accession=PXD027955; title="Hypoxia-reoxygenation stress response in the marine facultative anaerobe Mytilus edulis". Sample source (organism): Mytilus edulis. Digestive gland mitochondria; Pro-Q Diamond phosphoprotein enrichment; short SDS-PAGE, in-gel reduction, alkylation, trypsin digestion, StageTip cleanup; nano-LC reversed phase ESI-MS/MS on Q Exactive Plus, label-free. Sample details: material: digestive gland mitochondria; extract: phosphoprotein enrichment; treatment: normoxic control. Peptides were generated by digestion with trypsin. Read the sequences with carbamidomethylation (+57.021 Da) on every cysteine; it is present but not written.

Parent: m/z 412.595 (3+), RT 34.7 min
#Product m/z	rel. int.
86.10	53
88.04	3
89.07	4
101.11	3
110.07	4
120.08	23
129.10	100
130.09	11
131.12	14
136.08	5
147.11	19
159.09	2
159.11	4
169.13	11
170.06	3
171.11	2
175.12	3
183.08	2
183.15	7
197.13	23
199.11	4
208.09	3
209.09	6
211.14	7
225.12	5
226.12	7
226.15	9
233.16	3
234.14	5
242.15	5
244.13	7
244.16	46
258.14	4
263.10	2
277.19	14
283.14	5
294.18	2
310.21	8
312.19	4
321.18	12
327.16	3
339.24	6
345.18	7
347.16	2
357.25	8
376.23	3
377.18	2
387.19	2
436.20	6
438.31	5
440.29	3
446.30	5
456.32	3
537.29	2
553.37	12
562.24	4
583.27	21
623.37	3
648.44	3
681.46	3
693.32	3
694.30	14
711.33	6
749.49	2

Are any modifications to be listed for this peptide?
Negative.

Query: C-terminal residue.
K, lysine.

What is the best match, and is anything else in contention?
* DKTPLKPVIPK (prob. 0.99)

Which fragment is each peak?
y1 +K = 147.11, y2 +P = 244.16, y3 +I = 357.25, y4 +V = 456.32, y5 +P = 553.37, y5 2+ = 277.19, y6 +K = 681.46, y8 2+ +PL = 446.30, b2 +DK = 244.13, b3 +T = 345.18, y1-H2O = 129.10, y1-NH3 = 130.09, y2-H2O = 226.15, y3-H2O = 339.24, y4-H2O = 438.31, b2-H2O = 226.12, b3-H2O = 327.16, a1 = 88.04, int. TPL-H2O = 294.18, int. PVI = 310.21, int. TPL = 312.19, int. KTPL = 440.29, int. PLKPVI = 648.44, Imm-L/I = 86.10, Imm-K = 101.11